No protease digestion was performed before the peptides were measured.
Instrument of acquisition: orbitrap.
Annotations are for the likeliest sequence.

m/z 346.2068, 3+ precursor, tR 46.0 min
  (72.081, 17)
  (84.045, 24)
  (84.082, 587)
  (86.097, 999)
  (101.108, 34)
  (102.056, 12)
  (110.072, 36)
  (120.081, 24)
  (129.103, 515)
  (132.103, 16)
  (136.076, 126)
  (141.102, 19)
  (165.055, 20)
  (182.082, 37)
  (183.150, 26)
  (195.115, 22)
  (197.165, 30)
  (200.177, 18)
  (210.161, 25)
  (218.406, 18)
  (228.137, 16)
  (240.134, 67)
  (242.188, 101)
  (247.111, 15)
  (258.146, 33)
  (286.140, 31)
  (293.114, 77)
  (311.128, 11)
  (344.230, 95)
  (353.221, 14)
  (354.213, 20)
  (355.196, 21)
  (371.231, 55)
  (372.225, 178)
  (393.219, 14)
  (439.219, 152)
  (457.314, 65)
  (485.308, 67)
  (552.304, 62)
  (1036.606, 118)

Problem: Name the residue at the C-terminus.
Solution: Tyrosine, symbol Y.

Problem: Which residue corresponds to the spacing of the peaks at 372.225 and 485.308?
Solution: Subtraction gives 113.083, which matches the residue mass of leucine or isoleucine (L/I) (113.084).

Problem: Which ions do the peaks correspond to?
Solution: imm. L/I = 86.097 | imm. K-NH3 = 84.082 | b4 = 372.225 | y3 = 439.219 | imm. Y = 136.076 | precursor = 1036.606 | int IK = 242.188 | a4 = 344.230 | y2-H2O = 293.114 | int KE-H2O = 240.134 | b5 = 485.308 | a5 = 457.314 | y4 = 552.304 | int IKE = 371.231 | y1 = 182.082 | a1 = 101.108 | int KE = 258.146 | b2-H2O = 210.161 | imm. E-H2O = 84.045 | b4-NH3 = 355.196 | b4-H2O = 354.213 | a2 = 200.177 | imm. V = 72.081 | int IKE-H2O = 353.221 | imm. E = 102.056 | y2 = 311.128

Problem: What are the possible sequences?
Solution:
1. KVSGLIKEY (confident)